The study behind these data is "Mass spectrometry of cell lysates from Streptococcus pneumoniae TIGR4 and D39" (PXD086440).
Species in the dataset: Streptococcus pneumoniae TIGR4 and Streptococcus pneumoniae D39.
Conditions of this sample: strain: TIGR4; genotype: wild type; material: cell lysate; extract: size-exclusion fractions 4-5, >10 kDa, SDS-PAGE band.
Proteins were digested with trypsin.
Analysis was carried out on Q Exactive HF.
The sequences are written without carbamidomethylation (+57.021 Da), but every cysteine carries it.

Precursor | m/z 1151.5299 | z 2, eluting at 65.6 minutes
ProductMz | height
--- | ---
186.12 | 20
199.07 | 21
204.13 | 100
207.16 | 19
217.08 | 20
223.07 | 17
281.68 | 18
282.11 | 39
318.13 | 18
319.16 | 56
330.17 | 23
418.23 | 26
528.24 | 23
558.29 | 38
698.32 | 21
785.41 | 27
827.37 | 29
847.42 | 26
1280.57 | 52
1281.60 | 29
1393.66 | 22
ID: DTTIDGLEIHENDNLGM(ox)VDGK
Certainty: 0.90
Modifications: oxidation on M17; Formula: C94H152N26O39S; Calculated mass: 2301.0431 Da; Protein: DhaL domain-containing protein (SPD_0403, A0A0H2ZQS9); Residues: 462-482; Order not fixed by the main ion series: D1-T2, I4-M17, G20-K21
Peak identities:
y2-H2O	186.12
b2-H2O	199.07
y2	204.13
b2	217.08
b3	318.13
y3	319.16
y4	418.23
y6-CH4SO	558.29
y8-CH4SO	785.41
b8-H2O	827.37